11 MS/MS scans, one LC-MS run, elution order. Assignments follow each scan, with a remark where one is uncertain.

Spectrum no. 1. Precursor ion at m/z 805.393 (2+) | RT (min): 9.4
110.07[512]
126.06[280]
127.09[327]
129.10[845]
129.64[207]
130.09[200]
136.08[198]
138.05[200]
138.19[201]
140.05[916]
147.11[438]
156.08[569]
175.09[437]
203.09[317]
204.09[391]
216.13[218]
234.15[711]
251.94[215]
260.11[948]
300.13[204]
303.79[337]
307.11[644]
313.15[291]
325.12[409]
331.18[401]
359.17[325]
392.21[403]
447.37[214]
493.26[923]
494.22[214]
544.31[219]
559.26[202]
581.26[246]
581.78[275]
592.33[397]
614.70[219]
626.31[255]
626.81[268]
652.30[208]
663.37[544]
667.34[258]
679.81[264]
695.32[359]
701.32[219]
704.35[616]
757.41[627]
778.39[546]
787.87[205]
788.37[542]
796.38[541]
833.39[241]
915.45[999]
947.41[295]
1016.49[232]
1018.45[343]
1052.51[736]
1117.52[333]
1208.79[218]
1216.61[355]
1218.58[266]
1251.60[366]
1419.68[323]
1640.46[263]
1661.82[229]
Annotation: none
Assignment: unknown

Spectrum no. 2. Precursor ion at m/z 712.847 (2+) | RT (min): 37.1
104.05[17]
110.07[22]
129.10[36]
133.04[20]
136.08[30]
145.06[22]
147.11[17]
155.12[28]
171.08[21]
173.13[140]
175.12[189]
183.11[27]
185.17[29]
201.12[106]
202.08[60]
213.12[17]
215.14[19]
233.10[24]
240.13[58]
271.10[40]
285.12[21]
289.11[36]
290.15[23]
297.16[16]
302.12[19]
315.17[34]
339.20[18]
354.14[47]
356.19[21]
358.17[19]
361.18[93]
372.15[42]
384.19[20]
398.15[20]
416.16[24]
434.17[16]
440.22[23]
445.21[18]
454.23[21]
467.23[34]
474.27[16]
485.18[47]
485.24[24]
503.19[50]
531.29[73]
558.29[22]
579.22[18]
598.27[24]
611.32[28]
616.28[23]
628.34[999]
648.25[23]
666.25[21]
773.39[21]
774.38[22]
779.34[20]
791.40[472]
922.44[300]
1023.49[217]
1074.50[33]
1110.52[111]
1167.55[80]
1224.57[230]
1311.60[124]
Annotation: 175.12 is y1 +R | 290.15 is y2 +D | 361.18 is y3 +A | 474.27 is y4 +I | 531.29 is y5 +G | 628.34 is y6 +P | 791.40 is y7 +Y | 922.44 is y8 +M | 1023.49 is y9 +T | 1110.52 is y10 +S | 1167.55 is y11 +G | 1224.57 is y12 +G | 1311.60 is y13 +S | 201.12 is b2 +LS | 315.17 is b4 +GG | 611.32 is y6-NH3 | 773.39 is y7-H2O | 774.38 is y7-NH3 | 183.11 is b2-H2O | 240.13 is b3-H2O | 297.16 is b4-H2O | 384.19 is b5-H2O | 485.24 is b6-H2O | 616.28 is b7-H2O | 779.34 is b8-H2O | 173.13 is a2 | 145.06 is int(SG) | 202.08 is int(SGG) | 233.10 is int(TM) | 289.11 is int(SGGS) | 339.20 is int(PGIA) | 454.23 is int(PGIAD) | 104.05 is immonium M | 136.08 is immonium Y
Assignment: LSGGSTMYPGIADR 0.99

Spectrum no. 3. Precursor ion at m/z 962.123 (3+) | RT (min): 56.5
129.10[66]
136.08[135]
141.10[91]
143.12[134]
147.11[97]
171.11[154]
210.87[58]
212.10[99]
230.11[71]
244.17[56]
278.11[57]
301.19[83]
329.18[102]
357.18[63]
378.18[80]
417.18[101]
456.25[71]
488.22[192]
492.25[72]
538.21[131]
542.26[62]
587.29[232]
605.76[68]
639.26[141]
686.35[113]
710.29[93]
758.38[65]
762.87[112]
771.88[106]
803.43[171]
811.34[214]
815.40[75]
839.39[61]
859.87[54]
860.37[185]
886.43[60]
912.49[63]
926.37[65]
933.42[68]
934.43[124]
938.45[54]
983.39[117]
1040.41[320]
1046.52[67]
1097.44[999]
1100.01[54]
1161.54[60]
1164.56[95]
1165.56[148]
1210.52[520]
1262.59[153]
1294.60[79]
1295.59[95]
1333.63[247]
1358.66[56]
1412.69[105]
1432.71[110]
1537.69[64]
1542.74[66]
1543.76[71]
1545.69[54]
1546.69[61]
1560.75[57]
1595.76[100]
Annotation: 147.11 is y1 +K | 378.18 is y3 +C(+57.02)A | 538.21 is y4 +C(+57.02) | 639.26 is y5 +T | 710.29 is y6 +A | 811.34 is y7 +T | 926.37 is y8 +D | 983.39 is y9 +G | 1040.41 is y10 +G | 1097.44 is y11 +G | 1210.52 is y12 +I | 605.76 is y12²⁺ | 171.11 is b2 +AV | 417.18 is b4 +MD | 488.22 is b5 +A | 587.29 is b6 +V | 686.35 is b7 +V | 815.40 is b8 +E | 886.43 is b9 +A | 1358.66 is b14 | 1560.75 is b16 +TT | 129.10 is y1-H2O | 1542.74 is b16-H2O | 771.88 is b16-H2O²⁺ | 143.12 is a2 | 212.10 is int(GAT-H2O) | 230.11 is int(GAT) | 301.19 is int(ATK)
Assignment: AVMDAVVEATKN(+0.98)GATTIIGGGDTATC(+57.02)C(+57.02)AK isolated at M+1 0.90

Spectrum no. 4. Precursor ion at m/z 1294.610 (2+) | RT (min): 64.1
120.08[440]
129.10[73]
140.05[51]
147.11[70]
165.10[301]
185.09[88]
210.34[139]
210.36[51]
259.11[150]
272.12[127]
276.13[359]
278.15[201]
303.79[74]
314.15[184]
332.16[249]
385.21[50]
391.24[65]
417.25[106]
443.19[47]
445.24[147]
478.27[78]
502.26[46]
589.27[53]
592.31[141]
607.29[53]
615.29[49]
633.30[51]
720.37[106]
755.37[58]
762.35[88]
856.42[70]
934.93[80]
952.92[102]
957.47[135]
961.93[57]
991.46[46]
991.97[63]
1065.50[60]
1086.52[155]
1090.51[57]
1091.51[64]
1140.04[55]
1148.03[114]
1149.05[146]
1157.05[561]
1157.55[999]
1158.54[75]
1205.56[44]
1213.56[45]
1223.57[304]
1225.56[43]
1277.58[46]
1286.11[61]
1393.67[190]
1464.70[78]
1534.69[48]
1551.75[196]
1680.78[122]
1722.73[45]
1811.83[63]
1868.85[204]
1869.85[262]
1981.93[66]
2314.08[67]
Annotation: 147.11 is y1 +K | 278.15 is y2 +M | 391.24 is y3 +I | 478.27 is y4 +S | 592.31 is y5 +N | 755.37 is y6 +Y | 856.42 is y7 +T | 957.47 is y8 +T | 1086.52 is y9 +E | 1223.57 is y10 +H | 1393.67 is y12 +GI | 1464.70 is y13 +A | 1551.75 is y14 +S | 1680.78 is y15 +E | 1811.83 is y16 +M | 1868.85 is y17 +G | 934.93 is y17²⁺ | 1981.93 is y18 +L | 991.46 is y18²⁺ | 1157.05 is y21²⁺ +PSF | 276.13 is b2 +FQ | 607.29 is b5 +PSF | 720.37 is b6 +L | 129.10 is y1-H2O | 1205.56 is y10-H2O | 1148.03 is y21-H2O²⁺ | 259.11 is b2-NH3 | 443.19 is b4-NH3 | 589.27 is b5-H2O | 1090.51 is b20-H2O²⁺ | 1286.11 is precursor-NH3²⁺ | 185.09 is int(PS) | 314.15 is int(PSF-H2O) | 332.16 is int(PSF) | 445.24 is int(PSFL) | 502.26 is int(PSFLG) | 633.30 is int(PSFLGM) | 120.08 is immonium F | 991.97 is y18²⁺ iso1 | 1157.55 is y21²⁺ iso1 | 1869.85 is y17 iso1
Assignment: FQPSFLGMESAGIHETTYNSIMK 0.99

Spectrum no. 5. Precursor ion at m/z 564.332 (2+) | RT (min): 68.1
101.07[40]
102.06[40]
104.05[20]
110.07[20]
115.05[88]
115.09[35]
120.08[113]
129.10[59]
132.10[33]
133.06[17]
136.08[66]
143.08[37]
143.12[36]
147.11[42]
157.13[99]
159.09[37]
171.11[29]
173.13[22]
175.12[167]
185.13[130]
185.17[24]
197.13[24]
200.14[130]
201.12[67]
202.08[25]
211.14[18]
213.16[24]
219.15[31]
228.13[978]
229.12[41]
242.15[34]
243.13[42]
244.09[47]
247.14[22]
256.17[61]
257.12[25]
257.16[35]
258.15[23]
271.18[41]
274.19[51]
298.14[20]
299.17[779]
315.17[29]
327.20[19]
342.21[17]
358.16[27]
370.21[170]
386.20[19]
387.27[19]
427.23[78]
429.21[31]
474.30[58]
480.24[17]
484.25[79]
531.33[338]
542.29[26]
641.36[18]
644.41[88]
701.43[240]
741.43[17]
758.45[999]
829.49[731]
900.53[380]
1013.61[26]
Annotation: 175.12 is y1 +R | 274.19 is y2 +V | 387.27 is y3 +I | 474.30 is y4 +S | 531.33 is y5 +G | 644.41 is y6 +L | 701.43 is y7 +G | 758.45 is y8 +G | 829.49 is y9 +A | 900.53 is y10 +A | 1013.61 is y11 +L | 115.05 is b1 +(+43.01)-A | 228.13 is b2 +L | 299.17 is b3 +A | 370.21 is b4 +A | 427.23 is b5 +G | 484.25 is b6 +G | 257.16 is y2-NH3 | 342.21 is y7-H2O²⁺ | 741.43 is y8-NH3 | 200.14 is a2 | 271.18 is a3 | 115.09 is int(AA-CO) | 143.08 is int(AA) | 143.12 is int(GL-CO) | 157.13 is int(LA-CO) | 171.11 is int(GL) | 173.13 is int(SI-CO) | 185.13 is int(LA) | 185.17 is int(IV-CO) | 201.12 is int(SI) | 213.16 is int(IV) | 256.17 is int(LAA) | 257.12 is int(AAGG) | 258.15 is int(LGS) | 315.17 is int(GLGS)
Assignment: (+43.01)-ALAAGGLGSIVR 0.90

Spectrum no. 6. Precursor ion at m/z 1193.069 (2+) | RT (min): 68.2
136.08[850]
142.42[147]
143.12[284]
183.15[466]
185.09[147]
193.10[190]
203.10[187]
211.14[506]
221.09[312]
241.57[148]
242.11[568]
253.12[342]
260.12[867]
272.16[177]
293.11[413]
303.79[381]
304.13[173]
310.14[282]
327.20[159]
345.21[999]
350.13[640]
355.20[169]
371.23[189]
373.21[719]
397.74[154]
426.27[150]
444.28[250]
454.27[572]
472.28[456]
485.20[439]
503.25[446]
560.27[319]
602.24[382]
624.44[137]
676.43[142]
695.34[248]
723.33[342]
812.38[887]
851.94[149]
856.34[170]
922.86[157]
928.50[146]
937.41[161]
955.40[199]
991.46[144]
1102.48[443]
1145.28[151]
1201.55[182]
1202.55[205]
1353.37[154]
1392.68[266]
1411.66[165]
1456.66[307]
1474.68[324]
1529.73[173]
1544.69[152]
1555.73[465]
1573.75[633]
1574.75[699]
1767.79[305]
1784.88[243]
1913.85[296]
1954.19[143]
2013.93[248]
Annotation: 253.12 is y2 +YA | 310.14 is y3 +G | 602.24 is y5 +YE | 812.38 is y7 +PI | 1392.68 is y13 | 1913.85 is y18 | 203.10 is b2 +TT | 260.12 is b3 +G | 373.21 is b4 +I | 472.28 is b5 +V | 1474.68 is b15 | 1573.75 is b16 +V | 185.09 is b2-H2O | 242.11 is b3-H2O | 355.20 is b4-H2O | 454.27 is b5-H2O | 1456.66 is b15-H2O | 1555.73 is b16-H2O | 345.21 is a4 | 444.28 is a5 | 183.15 is int(PI-CO) | 193.10 is int(GY-CO) | 211.14 is int(PI) | 221.09 is int(GY) | 272.16 is int(TGI) | 293.11 is int(YE) | 350.13 is int(FDS) | 371.23 is int(TGIV) | 503.25 is int(PIYE) | 560.27 is int(PIYEG) | 723.33 is int(PIYEGY) | 136.08 is immonium Y | 1574.75 is b16 iso1
Assignment: TTGIVFDSGDGVSHTVPIYEGYA 0.90

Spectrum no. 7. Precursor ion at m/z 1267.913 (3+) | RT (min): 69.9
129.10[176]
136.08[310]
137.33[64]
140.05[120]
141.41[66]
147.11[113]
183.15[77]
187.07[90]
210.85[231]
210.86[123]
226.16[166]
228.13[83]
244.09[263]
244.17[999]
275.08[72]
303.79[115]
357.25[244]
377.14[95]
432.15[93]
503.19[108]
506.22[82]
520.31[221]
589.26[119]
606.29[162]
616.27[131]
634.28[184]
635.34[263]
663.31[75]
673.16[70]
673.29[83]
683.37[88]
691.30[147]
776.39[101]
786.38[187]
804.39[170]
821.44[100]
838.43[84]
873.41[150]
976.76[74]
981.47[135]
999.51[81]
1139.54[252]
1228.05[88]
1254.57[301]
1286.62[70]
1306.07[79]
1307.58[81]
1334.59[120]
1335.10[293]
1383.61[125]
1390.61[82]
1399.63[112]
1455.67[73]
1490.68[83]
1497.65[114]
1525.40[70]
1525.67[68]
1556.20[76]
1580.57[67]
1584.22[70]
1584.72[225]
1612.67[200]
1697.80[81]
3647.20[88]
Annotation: 147.11 is y1 +K | 244.17 is y2 +P | 357.25 is y3 +L | 520.31 is y4 +Y | 635.34 is y5 +D | 821.44 is y7 +SV | 981.47 is y8 +C(+57.02) | 1139.54 is y10 +GT | 1254.57 is y11 +D | 1383.61 is y12 +E | 1497.65 is y13 +N | 1612.67 is y14 +D | 1306.07 is y23²⁺ | 1334.59 is y24²⁺ +G | 1455.67 is y26²⁺ +IE | 1584.22 is y29²⁺ +GLS | 1697.80 is y32²⁺ +GGL | 187.07 is b2 +DA | 244.09 is b3 +G | 634.28 is b7 | 691.30 is b8 +G | 804.39 is b9 +L | 1490.68 is b29²⁺ | 129.10 is y1-H2O | 226.16 is y2-H2O | 1390.61 is y25-NH3²⁺ | 503.19 is b6-H2O | 616.27 is b7-H2O | 673.29 is b8-H2O | 786.38 is b9-H2O | 873.41 is b10-H2O | 1525.67 is b30-NH3²⁺ | 606.29 is a7 | 663.31 is a8 | 776.39 is a9 | 228.13 is int(IN) | 275.08 is int(NC(+57.02)) | 136.08 is immonium Y | 1335.10 is y24²⁺ iso1 | 1584.72 is y29²⁺ iso1
Assignment: DAGYGGLGLSIEGPSKAEINC(+57.02)VDNEDGTC(+57.02)SVDYLPK isolated at M+1 0.60; alternatively DAGYGGLGLSIEGPSKAEIN(+0.98)C(+57.02)VDNEDGTC(+57.02)SVDYLPK 0.20
A deamidated peptide is hard to tell from a heavier isotope of the unmodified one.

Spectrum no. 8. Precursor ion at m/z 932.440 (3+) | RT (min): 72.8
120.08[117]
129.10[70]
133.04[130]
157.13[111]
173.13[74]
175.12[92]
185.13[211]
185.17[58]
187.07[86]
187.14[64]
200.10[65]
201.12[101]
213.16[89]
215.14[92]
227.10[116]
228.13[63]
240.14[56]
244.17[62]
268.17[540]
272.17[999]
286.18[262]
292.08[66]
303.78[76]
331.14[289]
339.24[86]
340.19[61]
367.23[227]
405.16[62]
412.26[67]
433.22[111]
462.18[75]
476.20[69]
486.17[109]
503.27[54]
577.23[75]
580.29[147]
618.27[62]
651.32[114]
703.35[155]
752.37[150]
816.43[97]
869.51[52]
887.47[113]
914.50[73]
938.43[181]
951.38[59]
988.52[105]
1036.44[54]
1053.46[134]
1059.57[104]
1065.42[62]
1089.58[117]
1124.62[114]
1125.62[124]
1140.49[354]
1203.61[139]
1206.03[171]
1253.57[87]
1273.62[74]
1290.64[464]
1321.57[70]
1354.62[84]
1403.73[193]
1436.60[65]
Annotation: 175.12 is y1 +R | 272.17 is y2 +P | 618.27 is y5 +AC(+57.02)D | 951.38 is y8 +MMA | 476.20 is y8²⁺ | 1065.42 is y9 +N | 1321.57 is y11 +AK(+57.02) | 1436.60 is y12 +D | 1036.44 is y17²⁺ | 1206.03 is y20²⁺ +PEL | 185.13 is b2 +AL | 286.18 is b3 +T | 268.17 is b3-H2O | 367.23 is b4-H2O | 1253.57 is b22-H2O²⁺ | 157.13 is a2 | 340.19 is int(PEL) | 405.16 is int(MMAA) | 120.08 is immonium F | 133.04 is immonium C(cam)
Assignment: ALTVPELTQQMFDAK(+57.02)NMMAAC(+57.02)DPR 0.40

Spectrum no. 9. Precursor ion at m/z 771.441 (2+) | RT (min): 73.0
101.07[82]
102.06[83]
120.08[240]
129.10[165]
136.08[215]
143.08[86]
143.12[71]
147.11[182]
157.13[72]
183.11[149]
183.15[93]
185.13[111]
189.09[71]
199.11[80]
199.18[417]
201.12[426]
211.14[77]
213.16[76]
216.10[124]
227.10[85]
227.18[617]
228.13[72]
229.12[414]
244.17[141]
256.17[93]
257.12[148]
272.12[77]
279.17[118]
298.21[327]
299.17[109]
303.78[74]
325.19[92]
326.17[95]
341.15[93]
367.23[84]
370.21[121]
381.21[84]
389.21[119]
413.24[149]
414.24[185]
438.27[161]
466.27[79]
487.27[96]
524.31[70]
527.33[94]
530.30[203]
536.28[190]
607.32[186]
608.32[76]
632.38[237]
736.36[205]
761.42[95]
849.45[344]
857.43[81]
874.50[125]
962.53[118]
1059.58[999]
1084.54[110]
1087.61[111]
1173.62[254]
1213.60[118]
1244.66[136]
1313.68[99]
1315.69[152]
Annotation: 147.11 is y1 +K | 389.21 is y4 +GNA | 536.28 is y5 +F | 607.32 is y6 +A | 736.36 is y7 +E | 849.45 is y8 +L | 962.53 is y9 +I | 1059.58 is y10 +P | 530.30 is y10²⁺ | 1173.62 is y11 +N | 1244.66 is y12 +A | 1315.69 is y13 +A | 227.18 is b2 +LL | 298.21 is b3 +A | 129.10 is y1-H2O | 201.12 is y2-NH3 | 466.27 is b5-NH3 | 199.18 is a2 | 143.08 is int(AA) | 157.13 is int(LA-CO) | 183.15 is int(PI-CO) | 185.13 is int(LA) | 211.14 is int(PI) | 256.17 is int(LAA) | 257.12 is int(AAN) | 325.19 is int(NPI) | 370.21 is int(LAAN) | 438.27 is int(NPIL) | 524.31 is int(PILEA) | 102.06 is immonium E | 120.08 is immonium F
Assignment: LLAANPILEAFGNAK 0.99

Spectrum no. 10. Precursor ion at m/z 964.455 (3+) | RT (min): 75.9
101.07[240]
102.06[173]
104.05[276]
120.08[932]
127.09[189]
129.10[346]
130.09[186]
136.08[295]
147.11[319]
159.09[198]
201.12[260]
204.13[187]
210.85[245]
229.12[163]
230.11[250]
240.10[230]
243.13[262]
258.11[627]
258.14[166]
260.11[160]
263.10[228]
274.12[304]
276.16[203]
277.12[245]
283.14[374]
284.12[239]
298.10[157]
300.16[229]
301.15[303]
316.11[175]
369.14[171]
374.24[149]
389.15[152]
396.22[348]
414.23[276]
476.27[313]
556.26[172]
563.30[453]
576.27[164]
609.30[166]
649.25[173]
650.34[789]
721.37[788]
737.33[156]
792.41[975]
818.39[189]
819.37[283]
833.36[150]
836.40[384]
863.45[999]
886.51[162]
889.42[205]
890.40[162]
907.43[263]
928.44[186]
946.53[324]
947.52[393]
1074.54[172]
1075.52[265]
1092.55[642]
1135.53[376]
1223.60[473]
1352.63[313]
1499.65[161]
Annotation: 147.11 is y1 +K | 276.16 is y2 +E | 476.27 is y4 +SL | 563.30 is y5 +S | 650.34 is y6 +S | 721.37 is y7 +A | 792.41 is y8 +A | 863.45 is y9 +A | 1092.55 is y11 +QT | 1223.60 is y12 +M | 1352.63 is y13 +E | 301.15 is b2 +(+43.01)-EK | 414.23 is b3 +L | 737.33 is b5 +C(+57.02)Y | 836.40 is b6 +V | 907.43 is b7 +A | 129.10 is y1-H2O | 130.09 is y1-NH3 | 258.14 is y2-H2O | 1074.54 is y11-H2O | 1075.52 is y11-NH3 | 283.14 is b2-H2O | 284.12 is b2-NH3 | 396.22 is b3-H2O | 556.26 is b4-H2O | 818.39 is b6-H2O | 819.37 is b6-NH3 | 889.42 is b7-H2O | 890.40 is b7-NH3 | 201.12 is int(SL) | 229.12 is int(LD) | 230.11 is int(QT) | 240.10 is int(EQ-H2O) | 243.13 is int(LE) | 258.11 is int(EQ) | 260.11 is int(MQ) | 263.10 is int(DF) | 274.12 is int(LC(+57.02)) | 277.12 is int(FE) | 300.16 is int(ALD) | 389.15 is int(QEM) | 101.07 is immonium Q | 102.06 is immonium E | 104.05 is immonium M | 120.08 is immonium F | 136.08 is immonium Y
Assignment: (+43.01)-EKLC(+57.02)YVALDFEQEMQTAAASSSLEK 0.90

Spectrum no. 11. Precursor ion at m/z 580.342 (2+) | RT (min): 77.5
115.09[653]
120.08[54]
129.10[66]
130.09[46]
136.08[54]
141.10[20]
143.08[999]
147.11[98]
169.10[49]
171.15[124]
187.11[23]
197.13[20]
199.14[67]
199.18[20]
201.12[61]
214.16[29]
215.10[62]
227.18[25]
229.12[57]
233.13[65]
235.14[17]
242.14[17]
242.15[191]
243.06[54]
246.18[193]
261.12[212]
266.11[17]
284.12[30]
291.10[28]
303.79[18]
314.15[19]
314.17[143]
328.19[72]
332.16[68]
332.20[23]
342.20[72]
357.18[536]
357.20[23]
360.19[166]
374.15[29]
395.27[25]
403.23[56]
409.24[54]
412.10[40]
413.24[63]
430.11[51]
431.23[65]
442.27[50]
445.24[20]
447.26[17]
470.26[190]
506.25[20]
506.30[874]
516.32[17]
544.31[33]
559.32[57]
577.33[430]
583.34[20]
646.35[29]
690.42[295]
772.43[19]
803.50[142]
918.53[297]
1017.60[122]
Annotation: 147.11 is y1 +K | 246.18 is y2 +V | 409.24 is y3 +Y | 506.30 is y4 +P | 577.33 is y5 +A | 690.42 is y6 +L | 803.50 is y7 +L | 918.53 is y8 +D | 1017.60 is y9 +V | 143.08 is b1 +(+43.01)-V | 242.15 is b2 +V | 357.18 is b3 +D | 470.26 is b4 +L | 583.34 is b5 +L | 129.10 is y1-H2O | 130.09 is y1-NH3 | 115.09 is a1 | 214.16 is a2 | 442.27 is a4 | 141.10 is int(AP-CO) | 169.10 is int(AP) | 187.11 is int(VD-CO) | 199.18 is int(LL-CO) | 201.12 is int(DL-CO) | 215.10 is int(VD) | 227.18 is int(LL) | 229.12 is int(DL) | 233.13 is int(PY-CO) | 261.12 is int(PY) | 328.19 is int(VDL) | 332.16 is int(APY) | 342.20 is int(DLL) | 360.19 is int(PYV) | 395.27 is int(LLAP) | 413.24 is int(DLLA) | 431.23 is int(APYV) | 445.24 is int(LAPY) | 136.08 is immonium Y
Assignment: (+43.01)-VVDLLAPYVK 0.90

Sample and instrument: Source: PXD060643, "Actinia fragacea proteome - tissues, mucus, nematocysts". Species of origin: Actinia fragacea. Enzymatic digestion was performed using trypsin. The peptide ions were fragmented by HCD; the mass spectrometer was Q Exactive HF.